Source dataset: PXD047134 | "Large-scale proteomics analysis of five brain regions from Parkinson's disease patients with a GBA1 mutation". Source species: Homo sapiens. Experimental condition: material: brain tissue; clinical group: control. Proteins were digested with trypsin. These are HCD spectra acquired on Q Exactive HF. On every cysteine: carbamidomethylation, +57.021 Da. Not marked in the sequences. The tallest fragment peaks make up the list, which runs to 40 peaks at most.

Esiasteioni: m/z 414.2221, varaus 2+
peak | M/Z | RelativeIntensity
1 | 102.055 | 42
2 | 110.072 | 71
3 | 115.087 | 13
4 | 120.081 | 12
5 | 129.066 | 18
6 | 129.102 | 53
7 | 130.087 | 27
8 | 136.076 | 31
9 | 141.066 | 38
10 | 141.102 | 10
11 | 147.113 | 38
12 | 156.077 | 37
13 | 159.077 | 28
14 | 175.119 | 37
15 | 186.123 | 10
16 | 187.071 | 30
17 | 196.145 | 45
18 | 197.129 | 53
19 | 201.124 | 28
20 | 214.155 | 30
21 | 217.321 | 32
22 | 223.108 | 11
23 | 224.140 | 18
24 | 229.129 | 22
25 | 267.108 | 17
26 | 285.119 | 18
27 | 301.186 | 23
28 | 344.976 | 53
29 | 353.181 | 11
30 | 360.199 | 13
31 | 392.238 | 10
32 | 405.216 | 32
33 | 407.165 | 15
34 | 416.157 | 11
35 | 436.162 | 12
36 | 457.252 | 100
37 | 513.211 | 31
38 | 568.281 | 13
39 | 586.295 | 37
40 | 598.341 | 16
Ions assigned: [(102.06, "imm(E)"), (175.12, "y1"), (214.16, "a2"), (224.14, "b2-H2O"), (229.13, "y4^2+"), (353.18, "b3-H2O"), (360.20, "y3"), (405.22, "p-H2O^2+"), (457.25, "y4"), (568.28, "y5-H2O"), (586.30, "y5")]
Call: QIEPANR (near certain)
Modified residues: none
Chemical formula: C34H58N12O12
Calculated mass: 826.4297 Da
Mass error: -0.1 ppm
Explained intensity: 31%
Cleavages seen: 4 of 6
From protein: Anillin (ANLN, Q9NQW6)
Position in protein: 1041-1047
Organism: Homo sapiens
Order taken from the database: Q1-I2, A5-N6